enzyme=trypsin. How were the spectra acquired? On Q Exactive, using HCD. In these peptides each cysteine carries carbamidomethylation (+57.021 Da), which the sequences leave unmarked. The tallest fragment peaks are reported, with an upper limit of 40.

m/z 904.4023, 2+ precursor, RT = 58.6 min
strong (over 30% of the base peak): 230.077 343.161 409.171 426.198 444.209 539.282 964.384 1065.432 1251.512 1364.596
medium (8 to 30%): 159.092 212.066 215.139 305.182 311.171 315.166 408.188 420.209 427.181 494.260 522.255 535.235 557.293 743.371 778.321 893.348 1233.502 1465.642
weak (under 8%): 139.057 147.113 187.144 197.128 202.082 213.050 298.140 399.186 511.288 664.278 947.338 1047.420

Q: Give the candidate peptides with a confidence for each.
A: DNLTLWTADNEDDGTK, probability 0.99

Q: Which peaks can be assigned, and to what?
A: [(230.077, "b2"), (1251.512, "y11"), (1065.432, "y10"), (426.198, "b4-H2O"), (964.384, "y9"), (539.282, "b5-H2O"), (343.161, "b3"), (444.209, "b4"), (1364.596, "y12"), (893.348, "y8"), (778.321, "y7"), (305.182, "y3"), (1465.642, "y13"), (420.209, "y4"), (1233.502, "y11-H2O"), (535.235, "y5"), (159.092, "Imm-W"), (557.293, "b5"), (315.166, "a3"), (215.139, "internal LT"), (743.371, "b6"), (212.066, "b2-H2O"), (427.181, "b4-NH3"), (213.050, "b2-NH3"), (147.113, "y1"), (202.082, "a2"), (187.144, "internal LT-CO"), (664.278, "y6"), (197.128, "internal LT-H2O"), (1047.420, "y10-H2O")]